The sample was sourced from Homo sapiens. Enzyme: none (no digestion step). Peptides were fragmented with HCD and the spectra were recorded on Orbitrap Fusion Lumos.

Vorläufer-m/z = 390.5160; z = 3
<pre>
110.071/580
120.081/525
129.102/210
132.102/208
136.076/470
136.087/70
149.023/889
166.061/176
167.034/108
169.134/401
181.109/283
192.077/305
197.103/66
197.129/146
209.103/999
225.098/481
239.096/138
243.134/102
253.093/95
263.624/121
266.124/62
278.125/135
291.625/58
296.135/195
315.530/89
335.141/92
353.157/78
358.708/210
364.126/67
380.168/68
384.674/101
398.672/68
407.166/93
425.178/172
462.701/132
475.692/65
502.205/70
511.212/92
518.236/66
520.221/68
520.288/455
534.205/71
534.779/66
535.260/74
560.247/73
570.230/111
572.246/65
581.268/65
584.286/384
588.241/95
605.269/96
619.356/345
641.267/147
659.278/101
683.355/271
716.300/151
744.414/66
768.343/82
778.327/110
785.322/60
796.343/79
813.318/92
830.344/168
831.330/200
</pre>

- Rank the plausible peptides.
  AHSEFSHQNL, 0.99

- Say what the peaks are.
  {"132.102": "y1", "209.103": "b2", "296.135": "b3", "425.178": "b4", "572.246": "b5", "659.278": "b6", "796.343": "b7", "398.672": "b7^2+", "462.701": "b8^2+", "581.268": "y5-17", "278.125": "b3-18", "407.166": "b4-18", "641.267": "b6-18", "778.327": "b7-18", "511.212": "b9-17^2+", "181.109": "a2", "768.343": "a7", "353.157": "int SHQ", "380.168": "int HQN", "110.071": "imm(H)", "120.081": "imm(F)"}

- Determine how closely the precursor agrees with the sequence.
  The computed m/z is 390.5160; the error is therefore 0.0 ppm.

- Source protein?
  Cytochrome P450 2B6 (CYP2B6, P20813), residues 279 to 288.

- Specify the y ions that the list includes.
  y1.

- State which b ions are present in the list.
  b2, b3, b4, b5, b6, b7 and b8.